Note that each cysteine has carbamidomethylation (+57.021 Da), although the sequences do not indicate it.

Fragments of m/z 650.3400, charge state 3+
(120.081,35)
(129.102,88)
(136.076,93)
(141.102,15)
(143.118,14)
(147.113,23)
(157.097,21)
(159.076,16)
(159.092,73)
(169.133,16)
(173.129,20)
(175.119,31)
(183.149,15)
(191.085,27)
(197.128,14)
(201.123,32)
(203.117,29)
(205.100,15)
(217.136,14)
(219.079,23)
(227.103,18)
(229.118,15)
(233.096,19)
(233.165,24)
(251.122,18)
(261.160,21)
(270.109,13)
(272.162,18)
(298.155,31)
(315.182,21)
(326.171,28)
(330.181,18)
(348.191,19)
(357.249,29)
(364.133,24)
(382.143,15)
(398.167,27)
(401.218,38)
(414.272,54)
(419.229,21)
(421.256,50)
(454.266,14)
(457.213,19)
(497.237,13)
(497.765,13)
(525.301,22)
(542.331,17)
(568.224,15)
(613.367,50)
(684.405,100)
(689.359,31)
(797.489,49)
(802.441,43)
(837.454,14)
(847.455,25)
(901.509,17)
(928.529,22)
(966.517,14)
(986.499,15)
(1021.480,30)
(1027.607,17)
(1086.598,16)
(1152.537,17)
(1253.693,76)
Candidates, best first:
  MSYWKPEVMIAAQGPLK (confident)
Modified residues: none
Elemental formula: C90H141N21O23S2
Calculated monoisotopic mass: 1947.9951 Da
Protein match: Receptor-type tyrosine-protein phosphatase C (PTPRC, P08575)
Residues: 1024-1040
Observed mass: 1947.998 Da
Peaks accounted for: 129.102 y1-18, 136.076 immonium Y, 147.113 y1, 159.092 immonium W, 191.085 a2, 201.123 internal-EV-28, 219.079 b2, 227.103 internal-PE, 229.118 internal-EV, 315.182 internal-WK, 326.171 internal-PEV, 357.249 y3, 364.133 b3-18, 382.143 b3, 414.272 y4, 454.266 internal-KPEV, 457.213 internal-PEVM, 525.301 y5-17, 542.331 y5, 568.224 b4, 613.367 y6, 684.405 y7, 797.489 y8, 928.529 y9, 1021.480 b8, 1027.607 y10, 1253.693 y12

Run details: Origin (species): Homo sapiens. Sample details: clinical group: histologically normal; time: adult; material: monocytes; extract: basic reversed-phase peptide fractionation; method: basic reversed-phase fractionation, LTQ Orbitrap Elite; fraction: 05. Fragment ions were generated by HCD.